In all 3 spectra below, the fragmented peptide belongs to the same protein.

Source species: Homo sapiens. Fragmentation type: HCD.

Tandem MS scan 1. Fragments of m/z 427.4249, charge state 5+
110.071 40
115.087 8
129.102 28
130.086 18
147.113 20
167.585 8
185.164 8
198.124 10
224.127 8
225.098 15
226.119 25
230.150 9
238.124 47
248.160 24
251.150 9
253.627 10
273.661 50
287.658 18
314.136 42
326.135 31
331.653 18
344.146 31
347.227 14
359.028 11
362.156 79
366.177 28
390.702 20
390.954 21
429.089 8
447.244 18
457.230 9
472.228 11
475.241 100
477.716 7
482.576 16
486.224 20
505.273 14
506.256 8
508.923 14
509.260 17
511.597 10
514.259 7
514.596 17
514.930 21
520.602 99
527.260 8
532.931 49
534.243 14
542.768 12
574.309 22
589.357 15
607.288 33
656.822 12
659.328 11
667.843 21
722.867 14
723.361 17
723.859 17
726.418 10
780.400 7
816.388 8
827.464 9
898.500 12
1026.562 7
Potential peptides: {"HSHLVPQNGHQATHLEVTK": "99%"}
Peak labels:
110.071 40 immonium H
115.087 8 none
129.102 28 y1-H2O
130.086 18 y1-NH3
147.113 20 y1
167.585 8 none
185.164 8 none
198.124 10 int PQ-CO
224.127 8 none
225.098 15 b2
226.119 25 int PQ
230.150 9 y2-H2O
238.124 47 b4++
248.160 24 y2
251.150 9 int HL
253.627 10 none
273.661 50 none
287.658 18 b5++
314.136 42 none
326.135 31 none
331.653 18 none
344.146 31 b3-H2O
347.227 14 y3
359.028 11 none
362.156 79 b3
366.177 28 none
390.702 20 none
390.954 21 none
429.089 8 none
447.244 18 a4
457.230 9 b8++
472.228 11 none
475.241 100 b4
477.716 7 none
482.576 16 none
486.224 20 none
505.273 14 y9-NH3++
506.256 8 none
508.923 14 none
509.260 17 none
511.597 10 none
514.259 7 none
514.596 17 none
514.930 21 none
520.602 99 y14+++
527.260 8 none
532.931 49 none
534.243 14 int PQNGH
542.768 12 none
574.309 22 b5
589.357 15 y5
607.288 33 none
656.822 12 none
659.328 11 y12-NH3++
667.843 21 y12++
722.867 14 y13-H2O++
723.361 17 y13-NH3++
723.859 17 y13-NH3++ isotope
726.418 10 y6
780.400 7 y14++
816.388 8 none
827.464 9 y7
898.500 12 y8
1026.562 7 y9

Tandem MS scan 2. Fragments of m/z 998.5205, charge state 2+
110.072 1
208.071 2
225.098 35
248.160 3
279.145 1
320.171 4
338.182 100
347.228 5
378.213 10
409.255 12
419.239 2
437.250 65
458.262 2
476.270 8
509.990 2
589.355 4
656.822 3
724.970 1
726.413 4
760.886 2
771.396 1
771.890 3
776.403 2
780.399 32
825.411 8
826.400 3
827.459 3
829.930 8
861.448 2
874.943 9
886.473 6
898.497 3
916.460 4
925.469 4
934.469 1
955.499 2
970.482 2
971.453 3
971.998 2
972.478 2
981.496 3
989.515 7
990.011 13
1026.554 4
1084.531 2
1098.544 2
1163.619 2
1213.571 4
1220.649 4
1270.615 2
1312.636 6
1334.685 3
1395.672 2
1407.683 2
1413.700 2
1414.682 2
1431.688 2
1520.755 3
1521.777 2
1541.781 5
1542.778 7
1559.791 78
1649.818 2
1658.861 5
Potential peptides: {"SHLVPQNGHQATHLEVTK": "99%"}
Peak labels:
110.072 1 immonium H
208.071 2 none
225.098 35 b2
248.160 3 y2
279.145 1 none
320.171 4 b3-H2O
338.182 100 b3
347.228 5 y3
378.213 10 none
409.255 12 a4
419.239 2 b4-H2O
437.250 65 b4
458.262 2 y4-H2O
476.270 8 y4
509.990 2 none
589.355 4 y5
656.822 3 none
724.970 1 none
726.413 4 y6
760.886 2 b14++
771.396 1 y14-H2O++
771.890 3 y14-NH3++
776.403 2 b7
780.399 32 y14++
825.411 8 b15++
826.400 3 none
827.459 3 y7
829.930 8 y15++
861.448 2 none
874.943 9 b16++
886.473 6 y16++
898.497 3 y8
916.460 4 b17-H2O++
925.469 4 b17++
934.469 1 none
955.499 2 none
970.482 2 b9
971.453 3 none
971.998 2 none
972.478 2 none
981.496 3 none
989.515 7 precursor-H2O++
990.011 13 precursor-NH3++
1026.554 4 y9
1084.531 2 none
1098.544 2 b10
1163.619 2 y10
1213.571 4 none
1220.649 4 y11
1270.615 2 b12
1312.636 6 none
1334.685 3 y12
1395.672 2 none
1407.683 2 b13
1413.700 2 none
1414.682 2 none
1431.688 2 none
1520.755 3 b14
1521.777 2 none
1541.781 5 y14-H2O
1542.778 7 y14-NH3
1559.791 78 y14
1649.818 2 b15
1658.861 5 y15

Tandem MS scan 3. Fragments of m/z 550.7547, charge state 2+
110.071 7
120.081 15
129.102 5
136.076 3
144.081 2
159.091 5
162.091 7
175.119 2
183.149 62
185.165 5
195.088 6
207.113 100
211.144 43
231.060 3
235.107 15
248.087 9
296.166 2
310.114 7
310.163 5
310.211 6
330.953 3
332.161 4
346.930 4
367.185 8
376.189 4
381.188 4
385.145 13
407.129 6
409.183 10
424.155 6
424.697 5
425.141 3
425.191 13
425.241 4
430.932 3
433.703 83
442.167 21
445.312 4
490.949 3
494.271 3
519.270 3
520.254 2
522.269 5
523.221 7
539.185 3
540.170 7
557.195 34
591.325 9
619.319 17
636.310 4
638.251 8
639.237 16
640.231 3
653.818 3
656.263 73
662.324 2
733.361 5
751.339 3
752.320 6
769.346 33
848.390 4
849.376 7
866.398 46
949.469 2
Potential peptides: {"SFPLVDGHND": "99%"}
Peak labels:
110.071 7 immonium H
120.081 15 immonium F
129.102 5 none
136.076 3 none
144.081 2 none
159.091 5 none
162.091 7 none
175.119 2 none
183.149 62 int PL-CO
185.165 5 none
195.088 6 int GH
207.113 100 a2
211.144 43 int PL
231.060 3 y2-NH3
235.107 15 b2
248.087 9 y2
296.166 2 none
310.114 7 int DGH
310.163 5 none
310.211 6 int PLV
330.953 3 none
332.161 4 b3
346.930 4 none
367.185 8 none
376.189 4 none
381.188 4 none
385.145 13 y3
407.129 6 none
409.183 10 int VDGH
424.155 6 y4-H2O
424.697 5 y8-H2O++
425.141 3 y4-NH3
425.191 13 y8-NH3++
425.241 4 int PLVD
430.932 3 none
433.703 83 y8++
442.167 21 y4
445.312 4 none
490.949 3 none
494.271 3 none
519.270 3 none
520.254 2 none
522.269 5 none
523.221 7 none
539.185 3 y5-H2O
540.170 7 y5-NH3
557.195 34 y5
591.325 9 none
619.319 17 int PLVDGH
636.310 4 none
638.251 8 y6-H2O
639.237 16 y6-NH3
640.231 3 none
653.818 3 none
656.263 73 y6
662.324 2 none
733.361 5 none
751.339 3 y7-H2O
752.320 6 y7-NH3
769.346 33 y7
848.390 4 y8-H2O
849.376 7 y8-NH3
866.398 46 y8
949.469 2 none

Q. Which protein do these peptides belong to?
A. Dipeptidase 3 (DPEP3, Q9H4B8).

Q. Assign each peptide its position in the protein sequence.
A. SFPLVDGHND (90-99), HSHLVPQNGHQATHLEVTK (435-453), SHLVPQNGHQATHLEVTK (436-453).

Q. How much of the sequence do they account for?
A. 29 of 488 residues, which is 6%.